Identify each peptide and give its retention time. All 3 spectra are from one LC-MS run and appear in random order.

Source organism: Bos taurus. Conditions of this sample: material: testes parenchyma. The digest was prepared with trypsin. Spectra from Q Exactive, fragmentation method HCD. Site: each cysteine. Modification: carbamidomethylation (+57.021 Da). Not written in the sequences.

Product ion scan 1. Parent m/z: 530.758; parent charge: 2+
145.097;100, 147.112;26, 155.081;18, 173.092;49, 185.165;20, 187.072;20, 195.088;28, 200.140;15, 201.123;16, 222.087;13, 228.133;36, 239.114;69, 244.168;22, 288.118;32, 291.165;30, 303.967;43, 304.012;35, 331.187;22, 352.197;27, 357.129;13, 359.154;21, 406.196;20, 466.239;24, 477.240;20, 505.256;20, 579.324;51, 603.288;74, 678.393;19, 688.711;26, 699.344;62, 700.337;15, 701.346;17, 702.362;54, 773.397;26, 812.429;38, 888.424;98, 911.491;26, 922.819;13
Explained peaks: 145.097 [a2] | 888.424 [y8] | 603.288 [y5] | 702.362 [y6] | 173.092 [b2] | 288.118 [b3] | 147.112 [y1] | 773.397 [y7] | 244.168 [y2] | 359.154 [b4] | 187.072 [internal AD] | 155.081 [b2-H2O]
Rank 1: TADAVMNNPK - high
RT (min): 91.3

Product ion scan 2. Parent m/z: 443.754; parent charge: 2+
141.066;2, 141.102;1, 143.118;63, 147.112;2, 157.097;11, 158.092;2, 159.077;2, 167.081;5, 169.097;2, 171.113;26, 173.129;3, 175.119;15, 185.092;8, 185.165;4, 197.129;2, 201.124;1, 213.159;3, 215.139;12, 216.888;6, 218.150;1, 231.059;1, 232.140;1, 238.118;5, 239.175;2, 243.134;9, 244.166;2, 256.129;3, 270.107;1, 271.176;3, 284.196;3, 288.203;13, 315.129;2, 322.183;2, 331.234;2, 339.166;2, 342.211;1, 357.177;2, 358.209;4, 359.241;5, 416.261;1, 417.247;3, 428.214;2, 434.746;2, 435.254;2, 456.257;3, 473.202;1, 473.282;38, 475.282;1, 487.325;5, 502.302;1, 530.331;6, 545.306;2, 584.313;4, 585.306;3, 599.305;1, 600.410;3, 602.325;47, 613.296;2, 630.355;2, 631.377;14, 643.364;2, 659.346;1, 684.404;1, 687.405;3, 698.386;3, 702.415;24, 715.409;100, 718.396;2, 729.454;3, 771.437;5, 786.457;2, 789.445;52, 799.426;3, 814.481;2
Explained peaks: 789.445 [y7] | 702.415 [y6] | 175.119 [y1] | 631.377 [y5] | 288.203 [y2] | 157.097 [a2] | 185.092 [b2] | 530.331 [y4] | 238.118 [b3-H2O] | 167.081 [b2-H2O] | 771.437 [y7-H2O] | 271.176 [y2-NH3] | 417.247 [y3] | 256.129 [b3] | 357.177 [b4] | 158.092 [y1-NH3] | 434.746 [precursor-H2O++] | 339.166 [b4-H2O] | 684.404 [y6-H2O] | 599.305 [b6]
Rank 1: PSATLELR - high
RT (min): 42.1

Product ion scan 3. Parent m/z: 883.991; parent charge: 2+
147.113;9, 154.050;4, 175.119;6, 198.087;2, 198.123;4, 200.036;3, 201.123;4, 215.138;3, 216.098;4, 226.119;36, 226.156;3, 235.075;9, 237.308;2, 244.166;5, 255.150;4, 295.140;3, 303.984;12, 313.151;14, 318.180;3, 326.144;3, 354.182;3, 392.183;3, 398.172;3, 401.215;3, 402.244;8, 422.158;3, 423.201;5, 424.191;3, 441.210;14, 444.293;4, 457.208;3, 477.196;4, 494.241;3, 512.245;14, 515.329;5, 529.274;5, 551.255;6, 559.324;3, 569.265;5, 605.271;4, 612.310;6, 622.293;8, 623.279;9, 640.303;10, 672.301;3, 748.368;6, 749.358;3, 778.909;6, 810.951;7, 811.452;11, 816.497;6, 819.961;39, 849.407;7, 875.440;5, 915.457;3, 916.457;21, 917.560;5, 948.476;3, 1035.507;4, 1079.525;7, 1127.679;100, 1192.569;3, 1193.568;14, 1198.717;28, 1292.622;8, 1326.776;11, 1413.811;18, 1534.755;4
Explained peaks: 1127.679 [y10] | 819.961 [y15++] | 226.119 [b3] | 1198.717 [y11] | 1413.811 [y13] | 512.245 [internal PQSQA] | 313.151 [internal PQS] | 441.210 [b5] | 811.452 [y15-NH3++] | 1326.776 [y12] | 640.303 [b7] | 623.279 [b7-NH3] | 622.293 [b7-H2O] | 402.244 [y3] | 810.951 [y15-H2O++] | 612.310 [a7] | 175.119 [y1] | 816.497 [y7] | 551.255 [b6-H2O] | 515.329 [y4] | 569.265 [b6] | 423.201 [b5-H2O] | 198.123 [a3] | 216.098 [internal QS] | 1035.507 [b11-NH3] | 201.123 [internal TV] | 295.140 [internal PQS-H2O] | 215.138 [internal LT] | 424.191 [b5-NH3] | 354.182 [b4] | 198.087 [internal QS-H2O]
Rank 1: GAPQSQAPLTTTVINIR - high
RT (min): 71.8